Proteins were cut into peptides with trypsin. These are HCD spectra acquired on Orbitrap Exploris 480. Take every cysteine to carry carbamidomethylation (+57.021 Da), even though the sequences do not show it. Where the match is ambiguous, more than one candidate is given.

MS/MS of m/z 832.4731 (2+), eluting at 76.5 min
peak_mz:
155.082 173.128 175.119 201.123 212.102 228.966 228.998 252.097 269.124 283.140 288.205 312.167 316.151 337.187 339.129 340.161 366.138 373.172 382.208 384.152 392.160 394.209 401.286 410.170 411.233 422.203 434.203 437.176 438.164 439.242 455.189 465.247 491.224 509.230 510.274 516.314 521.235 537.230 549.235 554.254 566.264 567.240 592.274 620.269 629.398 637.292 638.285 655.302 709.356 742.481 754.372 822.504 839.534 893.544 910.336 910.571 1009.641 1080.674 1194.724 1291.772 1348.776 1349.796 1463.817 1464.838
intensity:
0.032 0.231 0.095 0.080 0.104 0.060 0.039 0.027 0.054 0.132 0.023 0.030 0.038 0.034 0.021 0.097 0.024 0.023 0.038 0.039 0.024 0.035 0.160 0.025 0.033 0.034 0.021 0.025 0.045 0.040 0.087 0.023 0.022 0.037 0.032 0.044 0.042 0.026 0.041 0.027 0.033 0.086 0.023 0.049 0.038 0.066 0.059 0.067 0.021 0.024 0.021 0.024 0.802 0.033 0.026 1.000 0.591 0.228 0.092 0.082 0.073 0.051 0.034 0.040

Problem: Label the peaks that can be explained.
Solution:
175.119,y1 +R
288.205,y2 +I
401.286,y3 +L
516.314,y4 +D
629.398,y5 +L
742.481,y6 +L
839.534,y7 +P
910.571,y8 +A
1009.641,y9 +V
1080.674,y10 +A
1194.724,y11 +N
1291.772,y12 +P
1463.817,y14 +DG
201.123,b2 +SL
316.151,b3 +D
373.172,b4 +G
655.302,b7 +PNA
754.372,b8 +V
822.504,y7-NH3
893.544,y8-NH3
567.240,b6-NH3
637.292,b7-H2O
173.128,a2
155.082,int. GP
212.102,int. PN
269.124,int. GPN
283.140,int. PNA
340.161,int. GPNA
382.208,int. PNAV
384.152,int. DGPN

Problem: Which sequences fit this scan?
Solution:
- SLDGPNAVAPLLDLIR - secure

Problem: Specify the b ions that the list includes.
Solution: b2, b3, b4, b7 and b8.

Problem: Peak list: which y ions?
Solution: y1, y2, y3, y4, y5, y6, y7, y8, y9, y10, y11, y12 and y14.